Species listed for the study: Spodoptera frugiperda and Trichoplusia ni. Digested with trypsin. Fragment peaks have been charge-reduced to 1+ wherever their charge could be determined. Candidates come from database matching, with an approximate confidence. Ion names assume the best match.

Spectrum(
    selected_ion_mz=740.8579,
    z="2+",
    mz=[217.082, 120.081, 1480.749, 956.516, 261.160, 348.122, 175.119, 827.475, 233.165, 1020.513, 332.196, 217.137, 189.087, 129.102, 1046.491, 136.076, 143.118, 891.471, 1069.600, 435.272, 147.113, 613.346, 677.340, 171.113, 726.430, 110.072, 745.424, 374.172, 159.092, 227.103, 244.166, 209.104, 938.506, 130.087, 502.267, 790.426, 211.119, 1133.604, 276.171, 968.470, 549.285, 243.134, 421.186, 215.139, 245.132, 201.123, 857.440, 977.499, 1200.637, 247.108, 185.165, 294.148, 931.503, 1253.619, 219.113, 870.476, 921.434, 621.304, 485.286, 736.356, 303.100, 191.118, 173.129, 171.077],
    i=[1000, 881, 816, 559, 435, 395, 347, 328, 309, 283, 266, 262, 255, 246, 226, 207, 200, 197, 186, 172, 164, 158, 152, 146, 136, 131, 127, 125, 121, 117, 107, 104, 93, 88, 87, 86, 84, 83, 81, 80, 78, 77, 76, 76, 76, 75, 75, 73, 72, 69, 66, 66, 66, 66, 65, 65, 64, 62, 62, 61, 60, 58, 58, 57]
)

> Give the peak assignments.
217.082: b(2) | 956.516: y(8)-CH4SO | 348.122: b(3) | 175.119: y(1) | 827.475: y(7)-CH4SO | 1020.513: y(8) | 189.087: a(2) | 891.471: y(7) | 1069.600: y(9)-CH4SO | 613.346: y(5)-CH4SO | 677.340: y(5) | 726.430: y(6)-CH4SO | 374.172: int. EMI | 790.426: y(6) | 1133.604: y(9) | 549.285: y(4) | 1200.637: y(10)-CH4SO | 485.286: y(4)-CH4SO

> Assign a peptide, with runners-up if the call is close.
SEMIETLQM[Oxidation]NLR (confidence 99%)